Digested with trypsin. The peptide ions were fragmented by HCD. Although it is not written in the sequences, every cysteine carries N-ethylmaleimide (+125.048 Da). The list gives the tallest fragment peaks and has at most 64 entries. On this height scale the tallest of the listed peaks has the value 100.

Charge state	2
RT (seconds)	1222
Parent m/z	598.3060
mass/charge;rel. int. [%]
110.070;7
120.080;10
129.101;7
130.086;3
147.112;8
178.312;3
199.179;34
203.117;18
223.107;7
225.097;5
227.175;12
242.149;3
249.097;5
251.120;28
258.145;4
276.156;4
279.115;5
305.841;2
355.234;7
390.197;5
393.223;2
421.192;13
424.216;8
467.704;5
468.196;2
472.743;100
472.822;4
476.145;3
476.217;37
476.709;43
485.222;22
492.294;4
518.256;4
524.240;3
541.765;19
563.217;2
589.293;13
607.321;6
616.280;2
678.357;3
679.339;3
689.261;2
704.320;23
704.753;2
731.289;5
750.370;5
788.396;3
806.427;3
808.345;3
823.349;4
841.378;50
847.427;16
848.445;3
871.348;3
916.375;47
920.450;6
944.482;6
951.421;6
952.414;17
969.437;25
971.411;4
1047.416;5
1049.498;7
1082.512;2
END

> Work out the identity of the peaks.
110.070 = imm. H | 129.101 = y1-18 | 130.086 = y1-17 | 147.112 = y1 | 199.179 = a2 | 227.175 = b2 | 242.149 = internal IQ | 258.145 = y2-18 | 276.156 = y2 | 355.234 = b3 | 390.197 = y3 | 421.192 = y7^2 | 476.217 = y8-18^2 | 476.709 = y8-17^2 | 485.222 = y8^2 | 492.294 = b4 | 518.256 = y4 | 541.765 = y9^2 | 589.293 = y5 | 607.321 = b5 | 678.357 = b6 | 704.320 = y6 | 788.396 = b7-18 | 841.378 = y7 | 920.450 = b8 | 951.421 = y8-18 | 952.414 = y8-17 | 969.437 = y8 | 1049.498 = b9 | 1082.512 = y9

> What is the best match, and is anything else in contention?
LIQHDAQNEK
ID confidence: 0.99

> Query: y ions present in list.
y1, y2, y3, y4, y5, y6, y7, y8 and y9.

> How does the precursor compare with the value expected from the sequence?
That is an error of -1.5 ppm, since the calculated m/z is 598.3069.

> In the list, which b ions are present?
b2, b3, b4, b5, b6, b8 and b9.